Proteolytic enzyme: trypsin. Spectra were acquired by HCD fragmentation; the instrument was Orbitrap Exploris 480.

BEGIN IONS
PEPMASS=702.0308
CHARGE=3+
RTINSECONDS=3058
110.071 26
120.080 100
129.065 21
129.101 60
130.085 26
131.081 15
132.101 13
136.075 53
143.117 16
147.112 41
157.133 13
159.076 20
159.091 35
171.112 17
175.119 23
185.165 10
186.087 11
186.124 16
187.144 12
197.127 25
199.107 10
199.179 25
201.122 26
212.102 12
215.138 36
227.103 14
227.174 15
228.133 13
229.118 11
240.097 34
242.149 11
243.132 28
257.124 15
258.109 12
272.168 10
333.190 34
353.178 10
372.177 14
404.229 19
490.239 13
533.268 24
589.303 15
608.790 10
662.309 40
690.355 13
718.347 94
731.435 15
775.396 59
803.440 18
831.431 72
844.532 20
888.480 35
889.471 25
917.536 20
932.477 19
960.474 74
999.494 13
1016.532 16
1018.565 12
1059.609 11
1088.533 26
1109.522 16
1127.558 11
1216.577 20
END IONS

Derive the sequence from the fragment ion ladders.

The precursor at m/z 702.0308 with charge 3+ has a neutral mass of 2103.071 Da.

Here is the y series, read from the C-terminus and starting from water plus a proton (19.018):
y1 147.112: +128.094 = K
y2 333.190: +186.078 = W
y3 404.229: +71.039 = A
y4 533.268: +129.039 = E
y5 662.309: +129.041 = E
y6 775.396: +113.087 = L/I
y7 888.480: +113.084 = L/I
y8 1016.532: +128.052 = Q
MH+ - last y ion: 1087.55 = an open gap

b ladder, read from the N-terminal end, beginning with a proton (1.007):
b? 490.239: +489.232 = an open gap
b? 589.303: +99.064 = V
b? 718.347: +129.044 = E
b? 831.431: +113.084 = L/I
b? 960.474: +129.043 = E
b? 1088.533: +128.059 = Q
b? 1216.577: +128.044 = Q

What the steps support is [489.232 Da]VELEQQLLEEAWK; they leave the rest open. Any L could be I.

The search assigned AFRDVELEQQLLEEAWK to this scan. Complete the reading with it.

489.232 Da is AFRD, whose residues add up to 489.234.
The whole peptide comes to 2103.064 Da, against 2103.071 measured.

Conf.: 99%
Annotated peaks:
- 120.080: F immonium
- 129.101: y1-H2O
- 130.085: y1-NH3
- 147.112: y1
- 159.091: W immonium
- 199.179: LL-CO internal
- 201.122: VE-CO internal
- 215.138: EL-CO internal
- 227.174: LL internal
- 229.118: VE internal
- 240.097: EQ-H2O internal
- 242.149: QL internal
- 243.132: EL internal
- 257.124: QQ internal
- 258.109: EQ internal
- 333.190: y2
- 372.177: ELE internal
- 404.229: y3
- 490.239: b4
- 533.268: y4
- 589.303: b5
- 608.790: b10++
- 662.309: y5
- 690.355: a6
- 718.347: b6
- 775.396: y6
- 803.440: a7
- 831.431: b7
- 888.480: y7
- 932.477: a8
- 960.474: b8
- 1016.532: y8
- 1088.533: b9
- 1127.558: y9-NH3
- 1216.577: b10